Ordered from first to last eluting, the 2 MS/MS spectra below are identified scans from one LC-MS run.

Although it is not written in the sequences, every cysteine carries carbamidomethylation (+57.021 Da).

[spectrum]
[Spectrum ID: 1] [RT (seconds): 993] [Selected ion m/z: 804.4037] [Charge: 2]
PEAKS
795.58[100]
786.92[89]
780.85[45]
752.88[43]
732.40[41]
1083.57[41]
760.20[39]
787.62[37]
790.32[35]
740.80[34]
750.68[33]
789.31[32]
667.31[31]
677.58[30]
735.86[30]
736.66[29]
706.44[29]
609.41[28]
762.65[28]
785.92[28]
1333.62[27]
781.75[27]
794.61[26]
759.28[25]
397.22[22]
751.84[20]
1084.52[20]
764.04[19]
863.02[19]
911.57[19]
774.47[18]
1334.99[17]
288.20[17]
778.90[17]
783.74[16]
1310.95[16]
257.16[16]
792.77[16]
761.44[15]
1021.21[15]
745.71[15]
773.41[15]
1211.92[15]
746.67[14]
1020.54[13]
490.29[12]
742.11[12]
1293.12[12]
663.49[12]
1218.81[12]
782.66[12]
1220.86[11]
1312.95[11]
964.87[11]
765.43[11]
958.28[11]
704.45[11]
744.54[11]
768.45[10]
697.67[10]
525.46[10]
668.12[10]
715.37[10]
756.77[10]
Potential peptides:
1. HCVKGVTEAHVDQK (0.99)
Matched peaks: 1083.57 y10, 1310.95 y12, 735.86 y13++, 397.22 b3, 525.46 b4, 911.57 b8, 1218.81 b11, 1333.62 b12, 667.31 b12++, 257.16 y2-H2O, 609.41 y5-NH3, 663.49 b6-H2O, 765.43 b7-NH3, 795.58 p-H2O++, 1084.52 y10 isotope

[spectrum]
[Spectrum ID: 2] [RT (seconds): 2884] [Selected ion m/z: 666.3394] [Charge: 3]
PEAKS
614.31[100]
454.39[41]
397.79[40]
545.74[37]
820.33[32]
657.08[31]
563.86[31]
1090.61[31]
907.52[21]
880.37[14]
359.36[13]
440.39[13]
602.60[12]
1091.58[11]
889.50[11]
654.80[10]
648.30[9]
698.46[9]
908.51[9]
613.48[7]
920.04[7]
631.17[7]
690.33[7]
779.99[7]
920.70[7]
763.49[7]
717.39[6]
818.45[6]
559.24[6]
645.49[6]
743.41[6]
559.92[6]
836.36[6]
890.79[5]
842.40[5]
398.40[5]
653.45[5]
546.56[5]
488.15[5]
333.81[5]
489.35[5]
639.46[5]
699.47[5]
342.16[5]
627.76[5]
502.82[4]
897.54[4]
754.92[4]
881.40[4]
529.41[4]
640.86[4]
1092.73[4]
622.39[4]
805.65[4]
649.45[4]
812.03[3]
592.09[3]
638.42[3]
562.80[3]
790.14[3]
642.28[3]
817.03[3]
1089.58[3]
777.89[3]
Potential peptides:
1. RQLMHQLPIYDQDPSR (0.99)
Matched peaks: 717.39 y6, 880.37 y7, 1090.61 y9, 545.74 y9++, 602.60 y10++, 614.31 y15+++, 398.40 b3, 529.41 b4, 397.79 b6++, 907.52 b7, 454.39 b7++, 640.86 b10++, 698.46 b11++, 820.33 b13++, 648.30 b5-H2O, 889.50 b7-H2O, 359.36 y3 or y6++, 881.40 y7 isotope, 908.51 b7 isotope, 1091.58 y9 isotope

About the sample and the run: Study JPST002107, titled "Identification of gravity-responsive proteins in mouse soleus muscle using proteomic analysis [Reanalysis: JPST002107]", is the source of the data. This one is from Mus musculus. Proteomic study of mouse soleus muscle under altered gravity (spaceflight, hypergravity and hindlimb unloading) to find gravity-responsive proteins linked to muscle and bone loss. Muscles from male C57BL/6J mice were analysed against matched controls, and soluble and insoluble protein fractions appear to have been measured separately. The digesting enzyme was trypsin. Instrument: LTQ Orbitrap Elite (fragmentation by CID). The fragment scans are low resolution (about ±0.5 m/z).